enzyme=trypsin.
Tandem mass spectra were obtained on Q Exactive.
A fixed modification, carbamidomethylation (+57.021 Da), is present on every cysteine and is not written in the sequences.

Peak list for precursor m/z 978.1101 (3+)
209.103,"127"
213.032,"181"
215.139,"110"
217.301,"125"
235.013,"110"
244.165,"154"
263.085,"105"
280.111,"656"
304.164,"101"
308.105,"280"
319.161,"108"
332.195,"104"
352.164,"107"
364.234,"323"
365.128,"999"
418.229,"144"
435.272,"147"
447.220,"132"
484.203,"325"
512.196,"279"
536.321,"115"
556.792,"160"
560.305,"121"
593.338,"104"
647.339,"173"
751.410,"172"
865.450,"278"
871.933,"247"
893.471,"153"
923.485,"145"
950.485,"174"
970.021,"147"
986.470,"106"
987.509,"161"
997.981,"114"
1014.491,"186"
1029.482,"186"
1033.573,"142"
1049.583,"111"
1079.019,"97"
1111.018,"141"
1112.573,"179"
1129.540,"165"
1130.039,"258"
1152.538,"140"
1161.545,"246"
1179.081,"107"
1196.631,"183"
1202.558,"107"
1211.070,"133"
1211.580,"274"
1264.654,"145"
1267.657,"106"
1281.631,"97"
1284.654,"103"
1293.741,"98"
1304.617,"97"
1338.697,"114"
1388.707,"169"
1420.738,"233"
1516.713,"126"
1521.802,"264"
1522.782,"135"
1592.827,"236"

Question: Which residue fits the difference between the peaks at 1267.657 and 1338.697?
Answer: Gap 71.040: alanine (A), residue mass 71.037.

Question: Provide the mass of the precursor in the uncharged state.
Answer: It comes to 2931.308 Da, via (m/z − 1.00728) × 3.

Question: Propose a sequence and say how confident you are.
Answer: {"CFGFVTYSTSEEADAAM(+15.99)AARPHVVDGK": "confident, 99%"}

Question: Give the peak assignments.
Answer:
| m/z | ion |
|---|---|
| 319.161 | y3 +DGK |
| 418.229 | y4 +V |
| 751.410 | y7 +PHV |
| 1049.583 | y10 +AAR |
| 1196.631 | y11 +M(+15.99) |
| 1267.657 | y12 +A |
| 1338.697 | y13 +A |
| 1029.482 | y20²⁺ |
| 1111.018 | y21²⁺ +Y |
| 1161.545 | y22²⁺ +T |
| 1211.070 | y23²⁺ +V |
| 308.105 | b2 +CF |
| 365.128 | b3 +G |
| 512.196 | b4 +F |
| 1079.019 | y21-CH4SO²⁺ |
| 1129.540 | y22-CH4SO²⁺ |
| 1152.538 | y22-H2O²⁺ |
| 1202.558 | y23-NH3²⁺ |
| 280.111 | a2 |
| 484.203 | a4 |
| 304.164 | internal GFV |
| 352.164 | internal FGF |
| 1130.039 | y22-CH4SO²⁺ 13C |
| 1211.580 | y23²⁺ 13C |
Probable second peptide in the scan: ILHATGVNGGIYLSIDNAK, 2+, precursor 978.53. Ions: y3 332.195, b3 364.234, b4 435.272, y4 447.220, b5 536.321, y5 560.305, b6 593.338, y6 647.339, y8 923.485, b11 1033.573, y12 1264.654, y14 1420.738, y16 1592.827